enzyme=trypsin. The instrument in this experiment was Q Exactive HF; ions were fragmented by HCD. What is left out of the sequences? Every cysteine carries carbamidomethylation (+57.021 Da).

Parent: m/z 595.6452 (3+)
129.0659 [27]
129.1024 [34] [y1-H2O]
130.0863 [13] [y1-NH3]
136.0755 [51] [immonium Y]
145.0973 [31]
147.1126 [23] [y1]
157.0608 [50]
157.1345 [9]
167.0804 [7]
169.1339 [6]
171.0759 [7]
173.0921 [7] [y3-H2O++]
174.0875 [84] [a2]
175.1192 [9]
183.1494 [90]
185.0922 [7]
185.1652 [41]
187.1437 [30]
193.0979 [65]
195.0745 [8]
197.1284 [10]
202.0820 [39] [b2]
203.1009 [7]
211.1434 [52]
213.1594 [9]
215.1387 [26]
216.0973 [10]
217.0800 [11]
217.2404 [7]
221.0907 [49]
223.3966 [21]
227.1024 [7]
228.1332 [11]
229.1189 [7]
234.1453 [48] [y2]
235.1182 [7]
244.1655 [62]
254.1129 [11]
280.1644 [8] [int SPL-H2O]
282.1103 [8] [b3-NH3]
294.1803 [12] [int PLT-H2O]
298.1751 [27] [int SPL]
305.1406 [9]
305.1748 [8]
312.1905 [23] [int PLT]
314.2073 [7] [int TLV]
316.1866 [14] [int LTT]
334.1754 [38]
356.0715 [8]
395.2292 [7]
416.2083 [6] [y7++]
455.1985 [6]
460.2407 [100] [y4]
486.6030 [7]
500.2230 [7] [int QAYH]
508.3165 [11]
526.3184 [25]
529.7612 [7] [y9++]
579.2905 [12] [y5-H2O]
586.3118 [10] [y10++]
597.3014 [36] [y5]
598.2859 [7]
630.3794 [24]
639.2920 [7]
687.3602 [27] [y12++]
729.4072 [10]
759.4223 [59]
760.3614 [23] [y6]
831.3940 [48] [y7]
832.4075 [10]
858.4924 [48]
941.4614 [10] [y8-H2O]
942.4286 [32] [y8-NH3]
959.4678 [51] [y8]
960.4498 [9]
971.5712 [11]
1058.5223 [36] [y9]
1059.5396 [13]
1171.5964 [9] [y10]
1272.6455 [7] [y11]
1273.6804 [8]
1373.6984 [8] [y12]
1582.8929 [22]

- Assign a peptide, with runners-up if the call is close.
  NSPLTTLVQAYHPESK
Certainty: 0.99
Alternatives: none

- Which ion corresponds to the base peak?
  The ion y4 accounts for m/z 460.2407: the last 4 residues (PESK), charge 1+.

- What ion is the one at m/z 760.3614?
  That peak, m/z 760.3614, is y6: the last 6 residues (YHPESK), charge 1+.

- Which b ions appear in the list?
  b2.

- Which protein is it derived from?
  Bifunctional protein GAL10 (BJF96_g4974, A0A2J8DBN5), residues 251 to 266.